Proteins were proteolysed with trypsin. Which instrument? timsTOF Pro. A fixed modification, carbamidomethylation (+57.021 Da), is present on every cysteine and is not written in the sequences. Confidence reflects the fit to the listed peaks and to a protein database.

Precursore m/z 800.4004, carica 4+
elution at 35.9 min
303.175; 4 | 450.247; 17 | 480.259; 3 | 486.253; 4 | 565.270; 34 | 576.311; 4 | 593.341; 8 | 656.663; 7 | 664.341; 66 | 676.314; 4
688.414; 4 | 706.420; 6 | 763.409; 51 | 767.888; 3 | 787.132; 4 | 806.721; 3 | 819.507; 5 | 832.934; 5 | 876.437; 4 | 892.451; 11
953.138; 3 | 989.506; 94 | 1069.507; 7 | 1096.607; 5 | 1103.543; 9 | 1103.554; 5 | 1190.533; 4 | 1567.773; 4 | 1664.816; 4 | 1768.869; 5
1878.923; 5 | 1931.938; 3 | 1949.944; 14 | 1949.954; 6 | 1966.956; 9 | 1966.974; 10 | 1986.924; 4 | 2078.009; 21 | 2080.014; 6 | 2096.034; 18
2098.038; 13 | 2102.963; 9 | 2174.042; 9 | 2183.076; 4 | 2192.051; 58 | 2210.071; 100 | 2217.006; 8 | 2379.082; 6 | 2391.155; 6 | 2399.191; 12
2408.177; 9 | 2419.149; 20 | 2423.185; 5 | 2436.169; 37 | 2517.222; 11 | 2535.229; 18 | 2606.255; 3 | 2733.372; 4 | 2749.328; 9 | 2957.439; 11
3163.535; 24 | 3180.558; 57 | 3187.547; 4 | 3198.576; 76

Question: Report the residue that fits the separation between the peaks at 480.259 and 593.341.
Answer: The two peaks differ by 113.082; this matches leucine or isoleucine (L/I), residue mass 113.084.

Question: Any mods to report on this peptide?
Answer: Yes. Modification list: deamidation on N10.

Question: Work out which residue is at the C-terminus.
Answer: That is arginine (R).

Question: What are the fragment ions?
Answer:
303.18 → y3
450.25 → y4
565.27 → y5
664.34 → y6
763.41 → y7
892.45 → y8
989.51 → y9
1103.54 → y10
1567.77 → y14
1664.82 → y15
2102.96 → y19
2217.01 → y20
1190.53 → y21++
2606.26 → y23
2957.44 → y26
480.26 → b4
593.34 → b5
706.42 → b6
819.51 → b7
1096.61 → b9
767.89 → b13++
1768.87 → b15
656.66 → b17+++
2096.03 → b18
2210.07 → b19
2436.17 → b21
2535.23 → b22
2749.33 → b24
486.25 → y9-H2O++
576.31 → b5-NH3
688.41 → b6-H2O
876.44 → b15-NH3++
1878.92 → b16-H2O
1949.95 → b17-H2O
2078.01 → b18-H2O
2192.05 → b19-H2O
2419.15 → b21-NH3
2517.22 → b22-H2O
2408.18 → a21
3198.58 → precursor
676.31 → internal PHQAQN

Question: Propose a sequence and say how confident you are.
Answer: QLTHLLIYNN[+0.9840]GEHPHQAQNPEVVDFAGR, probability 90%

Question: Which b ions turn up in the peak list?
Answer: b4, b5, b6, b7, b9, b13, b15, b17, b18, b19, b21, b22 and b24.

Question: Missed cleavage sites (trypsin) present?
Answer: No.

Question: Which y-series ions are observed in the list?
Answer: y3, y4, y5, y6, y7, y8, y9, y10, y14, y15, y19, y20, y21, y23 and y26.